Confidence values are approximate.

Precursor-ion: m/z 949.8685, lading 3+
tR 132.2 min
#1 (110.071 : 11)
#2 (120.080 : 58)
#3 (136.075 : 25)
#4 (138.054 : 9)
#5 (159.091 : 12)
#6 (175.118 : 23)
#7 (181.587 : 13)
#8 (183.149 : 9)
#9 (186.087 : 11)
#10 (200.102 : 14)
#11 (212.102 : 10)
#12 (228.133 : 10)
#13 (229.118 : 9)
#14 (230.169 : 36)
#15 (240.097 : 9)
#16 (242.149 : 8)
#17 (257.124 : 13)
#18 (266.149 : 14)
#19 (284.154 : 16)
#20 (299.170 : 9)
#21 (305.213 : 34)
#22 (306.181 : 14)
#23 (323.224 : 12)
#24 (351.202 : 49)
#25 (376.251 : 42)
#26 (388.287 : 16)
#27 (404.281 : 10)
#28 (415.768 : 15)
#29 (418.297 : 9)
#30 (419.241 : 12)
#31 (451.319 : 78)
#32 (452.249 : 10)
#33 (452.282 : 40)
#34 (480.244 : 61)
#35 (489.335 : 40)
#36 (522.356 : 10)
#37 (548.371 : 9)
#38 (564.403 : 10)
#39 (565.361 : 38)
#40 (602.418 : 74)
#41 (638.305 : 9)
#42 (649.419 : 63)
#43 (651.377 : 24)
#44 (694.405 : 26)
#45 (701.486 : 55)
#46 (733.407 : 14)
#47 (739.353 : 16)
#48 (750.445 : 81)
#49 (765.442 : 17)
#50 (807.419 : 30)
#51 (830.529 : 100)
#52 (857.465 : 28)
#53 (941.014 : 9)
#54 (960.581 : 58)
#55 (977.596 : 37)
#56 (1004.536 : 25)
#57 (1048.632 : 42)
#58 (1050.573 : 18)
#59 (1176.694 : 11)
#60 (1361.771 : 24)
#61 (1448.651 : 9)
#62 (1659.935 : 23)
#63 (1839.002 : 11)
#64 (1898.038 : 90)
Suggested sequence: [TMTpro]-AIIVEFAQQGLNAALFYENK[TMTpro]
Confidence: very strong, 99%
Precursor error: +0.3 ppm
Intensity explained: 48%
Bonds covered: 15 of 19
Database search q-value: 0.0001
Protein: Eukaryotic translation initiation factor 5B (Eif5b, Q05D44)
Location: 789-808
Organism: Mus musculus
Measured neutral mass: 2846.584 Da
Order not shown by the fragments: Q9-G10, L11-A13, A14-L15
Explained peaks:
#1 (110.071 : 11) (?)
#2 (120.080 : 58) (F immonium)
#3 (136.075 : 25) (Y immonium)
#4 (138.054 : 9) (?)
#5 (159.091 : 12) (?)
#6 (175.118 : 23) (?)
#7 (181.587 : 13) (?)
#8 (183.149 : 9) (?)
#9 (186.087 : 11) (int(QG))
#10 (200.102 : 14) (int(AQ))
#11 (212.102 : 10) (?)
#12 (228.133 : 10) (int(LN))
#13 (229.118 : 9) (int(VE))
#14 (230.169 : 36) (?)
#15 (240.097 : 9) (?)
#16 (242.149 : 8) (?)
#17 (257.124 : 13) (int(QQ))
#18 (266.149 : 14) (?)
#19 (284.154 : 16) (?)
#20 (299.170 : 9) (int(QGL))
#21 (305.213 : 34) (cleaved tag)
#22 (306.181 : 14) (?)
#23 (323.224 : 12) (?)
#24 (351.202 : 49) (?)
#25 (376.251 : 42) (b1)
#26 (388.287 : 16) (?)
#27 (404.281 : 10) (?)
#28 (415.768 : 15) (?)
#29 (418.297 : 9) (?)
#30 (419.241 : 12) (?)
#31 (451.319 : 78) (y1)
#32 (452.249 : 10) (?)
#33 (452.282 : 40) (?)
#34 (480.244 : 61) (?)
#35 (489.335 : 40) (b2)
#36 (522.356 : 10) (?)
#37 (548.371 : 9) (?)
#38 (564.403 : 10) (?)
#39 (565.361 : 38) (y2)
#40 (602.418 : 74) (b3)
#41 (638.305 : 9) (?)
#42 (649.419 : 63) (?)
#43 (651.377 : 24) (?)
#44 (694.405 : 26) (y3)
#45 (701.486 : 55) (b4)
#46 (733.407 : 14) (?)
#47 (739.353 : 16) (?)
#48 (750.445 : 81) (?)
#49 (765.442 : 17) (?)
#50 (807.419 : 30) (?)
#51 (830.529 : 100) (b5)
#52 (857.465 : 28) (y4)
#53 (941.014 : 9) (?)
#54 (960.581 : 58) (?)
#55 (977.596 : 37) (b6)
#56 (1004.536 : 25) (y5)
#57 (1048.632 : 42) (b7)
#58 (1050.573 : 18) (?)
#59 (1176.694 : 11) (b8)
#60 (1361.771 : 24) (b10)
#61 (1448.651 : 9) (?)
#62 (1659.935 : 23) (b13)
#63 (1839.002 : 11) (?)
#64 (1898.038 : 90) (?)

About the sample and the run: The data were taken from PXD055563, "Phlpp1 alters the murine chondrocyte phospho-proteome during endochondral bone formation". In terms of species, the sample is from Mus musculus. Sample details: material: chondrocytes; extract: total protein (unenriched); fraction: 11. For digestion, trypsin was used. The measurements were made on Orbitrap Fusion Lumos.